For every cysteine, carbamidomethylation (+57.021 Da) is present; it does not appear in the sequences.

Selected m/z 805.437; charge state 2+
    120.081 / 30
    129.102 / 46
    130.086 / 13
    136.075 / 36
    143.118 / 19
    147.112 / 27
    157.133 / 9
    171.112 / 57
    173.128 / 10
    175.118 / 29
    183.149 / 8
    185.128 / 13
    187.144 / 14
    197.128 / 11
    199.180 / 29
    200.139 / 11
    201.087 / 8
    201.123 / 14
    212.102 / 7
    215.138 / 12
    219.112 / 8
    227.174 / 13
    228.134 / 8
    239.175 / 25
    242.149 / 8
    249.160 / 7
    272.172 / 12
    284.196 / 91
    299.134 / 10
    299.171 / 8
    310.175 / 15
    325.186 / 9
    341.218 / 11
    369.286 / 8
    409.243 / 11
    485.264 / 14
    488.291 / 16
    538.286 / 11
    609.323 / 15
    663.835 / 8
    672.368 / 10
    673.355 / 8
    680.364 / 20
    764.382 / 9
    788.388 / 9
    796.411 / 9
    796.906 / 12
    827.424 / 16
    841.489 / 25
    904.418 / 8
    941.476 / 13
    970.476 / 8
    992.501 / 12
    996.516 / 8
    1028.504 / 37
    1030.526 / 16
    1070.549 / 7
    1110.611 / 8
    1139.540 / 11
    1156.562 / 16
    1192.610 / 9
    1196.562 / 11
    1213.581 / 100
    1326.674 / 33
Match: VAIIGQSNFAAEVYK [fairly confident, 90%]
Bond coverage: 13 of 14 | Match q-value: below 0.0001 | From protein: 10-formyltetrahydrofolate dehydrogenase (100119020, A0A7M7G7T3) | Protein positions: 6-20 | Taxon: Nasonia vitripennis | Neutral mass: 1608.859 Da
Interpreted peaks: Imm-F = 120.08; y1-18 = 129.10; y1-17 = 130.09; Imm-Y = 136.08; a2 = 143.12; y1 = 147.11; int(AI-28) = 157.13; b2 = 171.11; int(AI) = 185.13; int(II-28) = 199.18; int(AE) = 201.09; int(FA) = 219.11; int(II) = 227.17; b3 = 284.20; int(IGQ) = 299.17; y2 = 310.18; y3 = 409.24; y4 = 538.29; y5 = 609.32; y12^2+ = 663.84; y6 = 680.36; y7 = 827.42; y8 = 941.48; y9 = 1028.50; y10-17 = 1139.54; y10 = 1156.56; y11-17 = 1196.56; y11 = 1213.58; y12 = 1326.67

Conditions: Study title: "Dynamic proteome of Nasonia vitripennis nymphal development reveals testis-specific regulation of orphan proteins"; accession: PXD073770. Biological source: Nasonia vitripennis. Digest: trypsin. Measured on Q Exactive HF.